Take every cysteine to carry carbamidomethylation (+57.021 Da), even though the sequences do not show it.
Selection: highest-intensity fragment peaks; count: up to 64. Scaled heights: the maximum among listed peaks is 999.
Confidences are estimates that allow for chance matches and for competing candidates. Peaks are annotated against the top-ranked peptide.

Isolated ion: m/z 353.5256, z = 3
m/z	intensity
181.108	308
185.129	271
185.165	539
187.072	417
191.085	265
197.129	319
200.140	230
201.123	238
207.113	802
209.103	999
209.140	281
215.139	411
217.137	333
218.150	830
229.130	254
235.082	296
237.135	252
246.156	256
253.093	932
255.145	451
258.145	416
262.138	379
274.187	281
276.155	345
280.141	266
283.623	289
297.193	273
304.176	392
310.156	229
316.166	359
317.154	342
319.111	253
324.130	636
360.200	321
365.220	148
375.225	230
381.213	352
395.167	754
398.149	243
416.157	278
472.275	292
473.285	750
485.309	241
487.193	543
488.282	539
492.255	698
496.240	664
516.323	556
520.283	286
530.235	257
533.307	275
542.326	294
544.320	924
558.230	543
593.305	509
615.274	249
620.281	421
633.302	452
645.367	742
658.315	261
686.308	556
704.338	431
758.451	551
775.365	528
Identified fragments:
  218.150 y2 +AK
  381.213 y3 +Y
  496.240 y4 +D
  633.302 y5 +H
  317.154 y5++
  704.338 y6 +A
  775.365 y7 +A
  185.129 b2 +AL
  200.140 y2-H2O
  201.123 y2-NH3
Best hit: ALVAAHDYAK - 0.99
Modified residues: none
Elemental formula: C48H75N13O14
Error: -0.6 ppm
Source protein: Uncharacterized protein (LMXM_04_0550, E9AK37)
Location: 797-806
Taxon: Leishmania mexicana
Observed mass: 1057.555 Da
Order not shown by the fragments: A1-L2, A9-K10

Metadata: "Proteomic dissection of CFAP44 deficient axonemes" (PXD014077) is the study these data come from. Sample organism: Leishmania mexicana MHOM/GT/2001/U1103. Sample conditions: strain: MHOM/GT/2001/U1103 Cas9 T7; material: flagellar skeletons (axonemes) of promastigotes; genotype: parental (Cas9 T7); extract: detergent- and salt-insoluble flagellar skeleton fraction. Digestion of the proteins employed trypsin. Run on Q Exactive, fragmented with HCD.